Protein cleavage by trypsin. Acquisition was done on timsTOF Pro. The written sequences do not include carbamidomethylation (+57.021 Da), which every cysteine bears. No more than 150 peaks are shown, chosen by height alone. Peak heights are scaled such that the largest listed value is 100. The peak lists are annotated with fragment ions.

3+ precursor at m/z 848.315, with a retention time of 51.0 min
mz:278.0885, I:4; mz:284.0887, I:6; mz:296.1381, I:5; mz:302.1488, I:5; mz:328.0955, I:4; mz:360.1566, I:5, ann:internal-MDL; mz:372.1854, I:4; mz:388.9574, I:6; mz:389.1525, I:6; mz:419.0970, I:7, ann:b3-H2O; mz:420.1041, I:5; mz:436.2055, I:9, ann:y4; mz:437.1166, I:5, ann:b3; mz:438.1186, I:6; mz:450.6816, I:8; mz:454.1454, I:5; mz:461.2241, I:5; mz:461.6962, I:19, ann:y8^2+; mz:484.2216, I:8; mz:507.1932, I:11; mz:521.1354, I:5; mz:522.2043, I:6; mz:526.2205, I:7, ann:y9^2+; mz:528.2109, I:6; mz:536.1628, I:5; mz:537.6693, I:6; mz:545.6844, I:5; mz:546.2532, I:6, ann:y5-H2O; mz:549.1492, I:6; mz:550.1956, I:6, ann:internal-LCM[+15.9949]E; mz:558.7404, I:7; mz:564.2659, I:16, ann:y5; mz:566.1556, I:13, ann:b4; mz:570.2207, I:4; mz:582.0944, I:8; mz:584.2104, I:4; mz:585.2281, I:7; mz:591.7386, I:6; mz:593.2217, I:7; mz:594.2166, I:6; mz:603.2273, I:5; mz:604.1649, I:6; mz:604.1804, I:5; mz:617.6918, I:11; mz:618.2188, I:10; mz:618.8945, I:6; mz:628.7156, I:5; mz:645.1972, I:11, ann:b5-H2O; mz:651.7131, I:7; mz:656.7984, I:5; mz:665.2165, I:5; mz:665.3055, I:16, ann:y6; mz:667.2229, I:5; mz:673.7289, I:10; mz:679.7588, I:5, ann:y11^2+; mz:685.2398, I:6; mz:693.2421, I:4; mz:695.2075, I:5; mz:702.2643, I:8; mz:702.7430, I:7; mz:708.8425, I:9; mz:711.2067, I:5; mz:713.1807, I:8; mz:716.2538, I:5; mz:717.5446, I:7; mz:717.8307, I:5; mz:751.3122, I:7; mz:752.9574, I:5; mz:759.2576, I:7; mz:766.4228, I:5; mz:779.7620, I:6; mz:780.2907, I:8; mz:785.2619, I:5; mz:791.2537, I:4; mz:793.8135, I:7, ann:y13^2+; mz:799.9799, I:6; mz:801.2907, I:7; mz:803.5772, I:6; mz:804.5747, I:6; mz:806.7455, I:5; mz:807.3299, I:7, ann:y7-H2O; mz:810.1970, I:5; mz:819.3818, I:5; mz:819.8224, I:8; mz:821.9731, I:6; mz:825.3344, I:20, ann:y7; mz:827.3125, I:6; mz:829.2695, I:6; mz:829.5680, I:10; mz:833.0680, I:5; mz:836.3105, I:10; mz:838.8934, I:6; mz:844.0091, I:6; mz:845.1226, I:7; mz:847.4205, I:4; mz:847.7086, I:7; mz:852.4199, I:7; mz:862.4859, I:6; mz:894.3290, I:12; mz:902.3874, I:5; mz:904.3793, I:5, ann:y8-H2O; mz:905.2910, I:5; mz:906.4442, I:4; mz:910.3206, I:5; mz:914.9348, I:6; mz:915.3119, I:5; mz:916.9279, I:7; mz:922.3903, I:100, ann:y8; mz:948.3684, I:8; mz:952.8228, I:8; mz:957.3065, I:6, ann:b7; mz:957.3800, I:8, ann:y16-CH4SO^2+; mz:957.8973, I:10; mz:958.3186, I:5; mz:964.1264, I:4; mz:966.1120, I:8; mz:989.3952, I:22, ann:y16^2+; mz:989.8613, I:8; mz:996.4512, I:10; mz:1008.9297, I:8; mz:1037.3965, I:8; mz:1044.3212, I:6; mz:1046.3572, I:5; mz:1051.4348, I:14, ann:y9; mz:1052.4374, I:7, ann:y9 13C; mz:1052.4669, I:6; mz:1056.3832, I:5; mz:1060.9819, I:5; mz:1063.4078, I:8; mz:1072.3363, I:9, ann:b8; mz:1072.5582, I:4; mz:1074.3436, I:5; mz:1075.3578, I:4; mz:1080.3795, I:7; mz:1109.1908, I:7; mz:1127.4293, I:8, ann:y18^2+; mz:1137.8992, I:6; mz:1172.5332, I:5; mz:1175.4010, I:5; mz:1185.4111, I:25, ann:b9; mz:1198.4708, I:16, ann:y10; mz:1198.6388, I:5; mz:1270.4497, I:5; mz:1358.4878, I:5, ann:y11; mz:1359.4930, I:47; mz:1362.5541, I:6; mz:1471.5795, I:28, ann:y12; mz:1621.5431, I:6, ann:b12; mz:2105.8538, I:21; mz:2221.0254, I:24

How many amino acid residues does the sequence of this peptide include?
Residue count: 20.

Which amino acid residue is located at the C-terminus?
K (lysine).

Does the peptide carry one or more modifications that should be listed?
Yes. Present: oxidation on M3 and oxidation on M11.

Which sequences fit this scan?
ECM[+15.9949]EPYMDLCM[+15.9949]EPCTQDSSK
Reliability: very high, 99%
Runners-up: none found

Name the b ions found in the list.
b3, b4, b7, b8, b9 and b12.

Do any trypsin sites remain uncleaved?
The peptide contains none.

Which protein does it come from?
Uncharacterized protein (LOC118941200, A0A8K9Y122, Oncorhynchus mykiss), residues 133 to 152; it is shared, with other genes numbering 2.

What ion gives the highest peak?
m/z 922.3903 is labelled y8, which refers to the last 8 residues (PCTQDSSK), charge 1+.